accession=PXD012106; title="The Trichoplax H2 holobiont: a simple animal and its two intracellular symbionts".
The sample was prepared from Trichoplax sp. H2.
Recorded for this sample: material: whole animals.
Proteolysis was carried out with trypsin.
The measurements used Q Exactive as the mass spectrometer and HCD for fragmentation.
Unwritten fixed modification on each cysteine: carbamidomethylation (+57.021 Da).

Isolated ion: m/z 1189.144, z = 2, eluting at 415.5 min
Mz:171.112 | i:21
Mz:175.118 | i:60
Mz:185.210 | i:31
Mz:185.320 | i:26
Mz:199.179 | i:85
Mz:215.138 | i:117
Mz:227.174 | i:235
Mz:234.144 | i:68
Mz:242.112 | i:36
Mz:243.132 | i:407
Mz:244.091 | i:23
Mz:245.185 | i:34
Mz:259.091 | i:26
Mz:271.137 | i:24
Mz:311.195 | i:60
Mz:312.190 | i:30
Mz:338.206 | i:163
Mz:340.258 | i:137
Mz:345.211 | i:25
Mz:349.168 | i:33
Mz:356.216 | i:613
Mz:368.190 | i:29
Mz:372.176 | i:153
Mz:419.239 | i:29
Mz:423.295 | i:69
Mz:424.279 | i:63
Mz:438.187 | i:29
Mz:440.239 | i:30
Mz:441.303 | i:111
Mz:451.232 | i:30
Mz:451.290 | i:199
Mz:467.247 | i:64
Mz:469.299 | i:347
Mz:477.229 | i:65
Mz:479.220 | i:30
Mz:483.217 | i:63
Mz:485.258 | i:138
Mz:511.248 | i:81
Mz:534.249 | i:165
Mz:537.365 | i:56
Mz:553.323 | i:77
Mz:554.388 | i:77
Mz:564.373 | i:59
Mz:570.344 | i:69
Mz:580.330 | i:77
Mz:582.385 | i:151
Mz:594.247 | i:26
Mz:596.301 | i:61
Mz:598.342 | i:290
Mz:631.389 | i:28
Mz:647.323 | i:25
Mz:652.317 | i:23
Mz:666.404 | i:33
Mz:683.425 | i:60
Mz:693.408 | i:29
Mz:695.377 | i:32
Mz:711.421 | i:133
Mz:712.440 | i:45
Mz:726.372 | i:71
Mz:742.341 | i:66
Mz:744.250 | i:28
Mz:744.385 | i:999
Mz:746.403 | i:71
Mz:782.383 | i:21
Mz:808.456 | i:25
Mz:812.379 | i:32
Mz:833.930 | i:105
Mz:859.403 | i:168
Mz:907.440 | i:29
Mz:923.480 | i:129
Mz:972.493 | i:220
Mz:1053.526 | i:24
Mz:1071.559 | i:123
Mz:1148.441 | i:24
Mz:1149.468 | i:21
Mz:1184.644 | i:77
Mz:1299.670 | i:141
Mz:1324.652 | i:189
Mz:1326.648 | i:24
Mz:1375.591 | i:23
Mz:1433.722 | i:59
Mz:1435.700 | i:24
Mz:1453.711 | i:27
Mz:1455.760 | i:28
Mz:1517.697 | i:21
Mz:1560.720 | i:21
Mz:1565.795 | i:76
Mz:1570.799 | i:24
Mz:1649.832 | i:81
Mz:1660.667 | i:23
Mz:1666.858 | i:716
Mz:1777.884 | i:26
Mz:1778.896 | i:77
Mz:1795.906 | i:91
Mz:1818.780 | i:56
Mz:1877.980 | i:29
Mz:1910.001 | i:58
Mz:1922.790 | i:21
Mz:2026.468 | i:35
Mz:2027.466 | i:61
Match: ELLLLEPNGVDLVLDPLGGADSK (near certain)
Molecular formula: C106H177N25O36
Monoisotopic mass: 2376.2788 Da
Share of listed intensity explained: 68%
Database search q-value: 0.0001
Protein: Enoyl reductase (ER) domain-containing protein (TRIADDRAFT_13142, B3S5H8)
Assignments: 234.144: y(2), 349.168: y(3), 477.229: y(5), 534.249: y(6), 647.323: y(7), 744.385: y(8), 859.403: y(9), 972.493: y(10), 1071.559: y(11), 1184.644: y(12), 1299.670: y(13), 1455.760: y(15), 1666.858: y(17), 833.930: y(17)++, 1795.906: y(18), 243.132: b(2), 356.216: b(3), 469.299: b(4), 582.385: b(5), 711.421: b(6), 726.372: y(8)-H2O, 1649.832: y(17)-NH3, 1777.884: y(18)-H2O, 338.206: b(3)-H2O, 451.290: b(4)-H2O, 564.373: b(5)-H2O, 693.408: b(6)-H2O, 215.138: a(2), 441.303: a(4), 554.388: a(5), 683.425: a(6), 171.112: internal LG, 199.179: internal LL-CO, 227.174: internal LL, 244.091: internal GAD, 271.137: internal NGV, 340.258: internal LLL, 368.190: internal PNGV, 483.217: internal PNGVD, 511.248: internal PLGGAD, 596.301: internal PNGVDL